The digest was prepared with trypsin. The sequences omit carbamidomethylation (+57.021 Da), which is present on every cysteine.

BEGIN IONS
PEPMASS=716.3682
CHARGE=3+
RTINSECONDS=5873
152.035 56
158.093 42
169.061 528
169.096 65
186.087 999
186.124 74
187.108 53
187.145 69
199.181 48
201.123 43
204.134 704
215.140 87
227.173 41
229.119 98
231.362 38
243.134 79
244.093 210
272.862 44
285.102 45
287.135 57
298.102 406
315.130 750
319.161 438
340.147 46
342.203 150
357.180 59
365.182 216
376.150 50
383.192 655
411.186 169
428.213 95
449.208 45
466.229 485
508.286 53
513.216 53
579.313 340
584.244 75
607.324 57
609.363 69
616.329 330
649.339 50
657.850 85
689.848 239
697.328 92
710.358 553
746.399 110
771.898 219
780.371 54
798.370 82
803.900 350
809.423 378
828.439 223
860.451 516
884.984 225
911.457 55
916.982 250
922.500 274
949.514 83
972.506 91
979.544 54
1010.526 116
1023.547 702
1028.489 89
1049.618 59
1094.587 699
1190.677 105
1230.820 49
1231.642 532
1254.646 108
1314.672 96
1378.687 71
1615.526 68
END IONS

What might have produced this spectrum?
ANELLDIM[Oxidation]HATLVMLFDGK
Confidence: 0.99

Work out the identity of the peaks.
204.134	y2 +GK
319.161	y3 +D
466.229	y4 +F
579.313	y5 +L
710.358	y6 +M
809.423	y7 +V
922.500	y8 +L
1023.547	y9 +T
1094.587	y10 +A
1231.642	y11 +H
616.329	y11++
1378.687	y12 +M[Oxidation]
689.848	y12++
803.900	y14++ +DI
860.451	y15++ +L
916.982	y16++ +L
186.087	b2 +AN
315.130	b3 +E
428.213	b4 +L
186.124	y2-H2O
187.108	y2-NH3
449.208	y4-NH3
607.324	y11-H2O++
657.850	y12-CH4SO++
771.898	y14-CH4SO++
828.439	y15-CH4SO++
884.984	y16-CH4SO++
972.506	y17-H2O++
169.061	b2-NH3
298.102	b3-NH3
411.186	b4-NH3
158.093	a2
287.135	a3
187.145	internal TL-CO
199.181	internal LL-CO
201.123	internal LD-CO
215.140	internal TL
227.173	internal LL
229.119	internal LD
243.134	internal EL
244.093	internal NE
285.102	internal M[Oxidation]H
342.203	internal LLD
513.216	internal DIM[Oxidation]H

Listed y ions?
y2, y3, y4, y5, y6, y7, y8, y9, y10, y11, y12, y14, y15 and y16.

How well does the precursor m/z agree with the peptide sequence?
The error is +1.2 ppm, given a calculated m/z of 716.3674.

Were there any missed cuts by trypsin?
None.